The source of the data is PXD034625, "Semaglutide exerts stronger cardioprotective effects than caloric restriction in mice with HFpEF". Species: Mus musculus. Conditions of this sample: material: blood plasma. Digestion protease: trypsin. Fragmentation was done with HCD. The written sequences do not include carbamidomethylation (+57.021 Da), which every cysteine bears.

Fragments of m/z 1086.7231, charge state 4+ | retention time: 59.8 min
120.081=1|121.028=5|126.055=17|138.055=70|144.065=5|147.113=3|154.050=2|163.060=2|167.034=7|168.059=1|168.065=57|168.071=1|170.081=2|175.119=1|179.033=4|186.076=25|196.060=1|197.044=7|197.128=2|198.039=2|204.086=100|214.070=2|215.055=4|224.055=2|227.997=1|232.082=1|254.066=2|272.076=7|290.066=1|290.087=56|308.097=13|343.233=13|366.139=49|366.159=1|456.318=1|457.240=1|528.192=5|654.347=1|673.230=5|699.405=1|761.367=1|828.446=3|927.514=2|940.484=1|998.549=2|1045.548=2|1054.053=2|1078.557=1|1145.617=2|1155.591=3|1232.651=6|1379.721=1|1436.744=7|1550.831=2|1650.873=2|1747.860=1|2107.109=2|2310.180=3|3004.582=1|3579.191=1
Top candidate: LTN[Glycan:HexNAc4Hex5NeuGc2]QTLGFSFAVEQDIPVK (prob. 90%)
PTMs: an N-glycan of composition HexNAc4Hex5NeuGc2 on N3
Mass error: +0.3 ppm
Intensity explained: 84%
Bond coverage: 12 of 18
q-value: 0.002
Protein: Pregnancy zone protein (Pzp, Q61838)
Protein positions: 1441-1459
Observed mass: 4342.863 Da
Interpreted peaks:
204.09,HexNAc oxonium
138.06,HexNAc fragment oxonium
168.07,HexNAc-2H2O oxonium
290.09,NeuGc-H2O oxonium
366.14,HexHexNAc oxonium
186.08,HexNAc-H2O oxonium
343.23,y3
308.10,NeuGc oxonium
1436.74,y13
1232.65,y11
144.07,HexNAc fragment oxonium
528.19,Hex2HexNAc oxonium
2310.18,Y1
147.11,y1
1155.59,Y1 2+
828.45,y7
1650.87,y15
998.55,y9
927.51,y8
1054.05,Y0 2+
1145.62,y10
197.13,b2-H2O
2107.11,Y0
456.32,y4
699.41,y6
457.24,b4
1379.72,y12
654.35,b6-NH3
1747.86,b16-NH3
120.08,immonium F